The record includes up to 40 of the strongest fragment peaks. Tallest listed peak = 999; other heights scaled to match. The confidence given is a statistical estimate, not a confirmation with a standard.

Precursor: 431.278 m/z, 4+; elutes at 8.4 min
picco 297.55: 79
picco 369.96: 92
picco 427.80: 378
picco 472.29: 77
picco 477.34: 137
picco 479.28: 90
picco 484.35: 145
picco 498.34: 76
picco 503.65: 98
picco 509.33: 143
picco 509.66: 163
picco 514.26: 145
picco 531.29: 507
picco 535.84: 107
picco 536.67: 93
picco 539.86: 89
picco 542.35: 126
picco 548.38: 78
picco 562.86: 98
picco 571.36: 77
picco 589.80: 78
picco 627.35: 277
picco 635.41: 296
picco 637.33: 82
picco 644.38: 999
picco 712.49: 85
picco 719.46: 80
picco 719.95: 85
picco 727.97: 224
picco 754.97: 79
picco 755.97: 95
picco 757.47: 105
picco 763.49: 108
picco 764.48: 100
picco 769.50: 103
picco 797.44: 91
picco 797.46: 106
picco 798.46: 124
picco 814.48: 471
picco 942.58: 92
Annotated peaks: y14^3 (509.33), y14^3+i (509.66), y4-17 (514.26), y4 (531.29), y9^2 (535.84), b11^2 (539.86), y15^3 (542.35), y10^2 (571.36), y5-17 (627.35), y11^2 (635.41), y5 (644.38), y13-17^2 (719.46), y13^2 (727.97), y14-17^2 (754.97), y6 (757.47), y14^2 (763.49), y7-17 (797.46), y7 (814.48), y8 (942.58)
Interpretation: PVAGKKAKKGILERLN
Confidence: high, 99%
Also possible: none
PTMs: none; Formula: C77H140N24O20; Monoisotopic mass: 1721.0676 Da; Explained intensity: 65%; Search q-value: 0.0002; Precursor neutral mass: 1721.083 Da; Stretches of unproven order: G4-K5, E13-N16

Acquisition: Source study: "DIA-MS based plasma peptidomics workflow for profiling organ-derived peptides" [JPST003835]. The sample was taken from Mus musculus. The study builds a DIA-MS peptidomics workflow for mouse plasma, using organ-derived peptides to make empirical spectral libraries. Peptide extracts from plasma and eleven organs were acquired by DDA and DIA, used to build libraries, and then applied to plasma DIA data. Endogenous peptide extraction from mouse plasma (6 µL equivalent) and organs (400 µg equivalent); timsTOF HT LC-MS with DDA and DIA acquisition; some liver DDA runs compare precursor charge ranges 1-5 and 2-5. Sample details: material: liver; extract: endogenous peptide extract. The analysis was done without digesting the sample with a protease. The instrument was timsTOF HT.